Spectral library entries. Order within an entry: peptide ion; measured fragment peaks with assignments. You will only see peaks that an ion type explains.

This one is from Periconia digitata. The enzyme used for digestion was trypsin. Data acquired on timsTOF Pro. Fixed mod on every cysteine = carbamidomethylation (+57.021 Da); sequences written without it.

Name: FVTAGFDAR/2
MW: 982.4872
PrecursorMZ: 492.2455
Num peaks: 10
219.147 1 a(2)
246.154 1 y(2)
344.150 1 y(3)-17
361.181 2 y(3)
508.244 4 y(4)
565.268 18 y(5)
636.307 20 y(6)
719.339 1 y(7)-18
737.352 100 y(7)
836.417 9 y(8)
Conf.: 0.99

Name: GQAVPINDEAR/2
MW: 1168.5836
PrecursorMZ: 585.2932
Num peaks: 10
257.121 5 b(3)
328.194 3 a(4)
356.189 3 b(4)
569.250 1 PINDE internal
604.262 3 y(5)
717.348 3 y(6)
797.376 1 y(7)-17
814.398 100 y(7)
913.471 9 y(8)
984.504 11 y(9)
Conf.: 0.99

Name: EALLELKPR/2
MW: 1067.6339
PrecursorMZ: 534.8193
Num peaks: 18
272.171 7 y(2)
378.238 6 y(6)^2
400.261 6 y(3)
425.767 2 y(7)-18^2
427.247 1 b(4)
513.345 31 y(4)
538.282 5 b(5)-18
556.291 10 b(5)
624.375 4 y(5)-18
625.366 4 y(5)-17
642.387 100 y(5)
738.458 4 y(6)-17
755.472 95 y(6)
797.465 3 b(7)
850.553 3 y(7)-18
868.555 47 y(7)
939.582 24 y(8)
1068.628 73 precursor
Conf.: 0.99